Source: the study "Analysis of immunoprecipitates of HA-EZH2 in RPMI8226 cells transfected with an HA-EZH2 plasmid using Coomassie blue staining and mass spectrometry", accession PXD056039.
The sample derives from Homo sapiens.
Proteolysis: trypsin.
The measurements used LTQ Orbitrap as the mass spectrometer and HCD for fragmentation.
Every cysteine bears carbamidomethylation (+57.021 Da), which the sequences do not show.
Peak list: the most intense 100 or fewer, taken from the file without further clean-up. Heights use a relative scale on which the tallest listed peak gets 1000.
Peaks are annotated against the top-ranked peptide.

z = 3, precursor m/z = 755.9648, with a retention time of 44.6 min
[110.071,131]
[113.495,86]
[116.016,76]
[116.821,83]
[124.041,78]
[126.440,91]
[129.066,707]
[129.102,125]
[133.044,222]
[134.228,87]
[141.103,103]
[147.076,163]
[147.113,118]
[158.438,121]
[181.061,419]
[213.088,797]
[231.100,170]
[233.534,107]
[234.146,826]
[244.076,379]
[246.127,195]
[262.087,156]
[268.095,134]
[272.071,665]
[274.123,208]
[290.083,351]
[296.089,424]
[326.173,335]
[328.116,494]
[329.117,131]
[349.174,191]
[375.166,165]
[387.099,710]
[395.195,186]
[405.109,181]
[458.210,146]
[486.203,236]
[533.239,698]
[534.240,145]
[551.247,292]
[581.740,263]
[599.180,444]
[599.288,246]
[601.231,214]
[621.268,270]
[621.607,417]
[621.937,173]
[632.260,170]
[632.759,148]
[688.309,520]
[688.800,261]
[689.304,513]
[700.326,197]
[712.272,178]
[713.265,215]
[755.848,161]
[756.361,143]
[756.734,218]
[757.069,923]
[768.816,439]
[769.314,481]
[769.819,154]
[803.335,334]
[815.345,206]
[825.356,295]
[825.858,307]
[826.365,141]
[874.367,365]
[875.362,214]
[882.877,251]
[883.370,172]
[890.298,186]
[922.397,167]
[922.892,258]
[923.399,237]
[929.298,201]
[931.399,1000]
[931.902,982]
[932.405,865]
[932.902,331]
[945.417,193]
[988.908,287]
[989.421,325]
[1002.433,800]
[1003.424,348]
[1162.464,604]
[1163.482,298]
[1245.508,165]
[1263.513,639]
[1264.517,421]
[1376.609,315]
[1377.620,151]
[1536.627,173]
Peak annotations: 147.113 (y1) | 234.146 (y2) | 349.174 (y3) | 551.247 (y4) | 688.309 (y5) | 803.335 (y6) | 874.367 (y7) | 945.417 (y8) | 1002.433 (y9) | 1162.464 (y10) | 581.740 (y10²⁺) | 1263.513 (y11) | 632.260 (y11²⁺) | 1376.609 (y12) | 688.800 (y12²⁺) | 1536.627 (y13) | 768.816 (y13²⁺) | 825.356 (y14²⁺) | 882.877 (y15²⁺) | 931.399 (y16²⁺) | 621.268 (y16³⁺) | 988.908 (y17²⁺) | 290.083 (b2) | 405.109 (b3) | 890.298 (b7) | 129.102 (y1-H2O) | 533.239 (y4-H2O) | 1245.508 (y11-H2O) | 922.397 (y16-H2O²⁺) | 922.892 (y16-NH3²⁺) | 272.071 (b2-H2O) | 387.099 (b3-H2O) | 599.180 (b5-H2O) | 712.272 (b6-H2O) | 262.087 (a2) | 129.066 (int(GA)) | 213.088 (int(DP)) | 246.127 (int(LC-CO)) | 274.123 (int(LC)) | 326.173 (int(PDL)) | 328.116 (int(DPD)) | 486.203 (int(PDLC)) | 599.288 (int(PDLCL)) | 110.071 (imm H) | 133.044 (imm C(cam)) | 329.117 (int(DPD) M+1) | 534.240 (y4-H2O M+1) | 621.607 (y16³⁺ M+1) | 621.937 (y16³⁺ M+2) | 632.759 (y11²⁺ M+1) | 769.314 (y13²⁺ M+1) | 769.819 (y13²⁺ M+2) | 825.858 (y14²⁺ M+1) | 826.365 (y14²⁺ M+2) | 875.362 (y7 M+1) | 923.399 (y16-NH3²⁺ M+1) | 931.902 (y16²⁺ M+1) | 932.405 (y16²⁺ M+2) | 932.902 (y16²⁺ M+3) | 1264.517 (y11 M+1) | 1377.620 (y12 M+1)
Leading candidate: ECDPDLCLTCGAADHW[+15.9949]DSK, probability 90%
Chemical formula: C91H136N26O36S3
Calculated monoisotopic mass: 2264.8773 Da
Precursor error: -2.1 ppm
Measured neutral mass: 2264.873 Da